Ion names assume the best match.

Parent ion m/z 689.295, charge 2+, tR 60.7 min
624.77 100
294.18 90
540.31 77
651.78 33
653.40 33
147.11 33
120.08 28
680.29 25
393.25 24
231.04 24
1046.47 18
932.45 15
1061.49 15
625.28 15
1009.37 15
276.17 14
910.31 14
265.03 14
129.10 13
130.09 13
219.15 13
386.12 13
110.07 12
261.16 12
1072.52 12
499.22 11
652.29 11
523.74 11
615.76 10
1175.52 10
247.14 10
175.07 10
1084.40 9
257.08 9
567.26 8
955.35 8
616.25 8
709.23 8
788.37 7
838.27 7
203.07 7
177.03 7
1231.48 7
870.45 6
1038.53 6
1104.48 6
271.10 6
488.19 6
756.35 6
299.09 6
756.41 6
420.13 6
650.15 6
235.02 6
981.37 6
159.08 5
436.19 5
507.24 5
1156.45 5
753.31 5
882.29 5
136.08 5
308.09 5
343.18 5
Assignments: Imm-F at 120.08, y1-H2O at 129.10, y1-NH3 at 130.09, y1 at 147.11, a2 at 175.07, b2 at 203.07, internal FV-CO at 219.15, internal FV at 247.14, y2-H2O at 276.17, y2 at 294.18, y3 at 393.25, y4 at 540.31, y5 at 653.40, p-H2O++ at 680.29, b5 at 838.27, y6 at 1061.49, b7 at 1084.40, y7 at 1175.52, b8 at 1231.48
Best hit: DSNC[Glutathione]IFVFK, probability 85%
Elemental formula: C59H88N14O20S2; Calculated monoisotopic mass: 1376.5741 Da; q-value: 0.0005; Precursor neutral mass: 1376.575 Da; Order not shown by the fragments: D1-S2

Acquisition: The sample: organism: Hordeum vulgare; strain: Golden Promise; material: embryo; extract: phosphopeptide enrichment (HAMMOC, titania). Digest: trypsin. Analysis was carried out on TripleTOF 5600.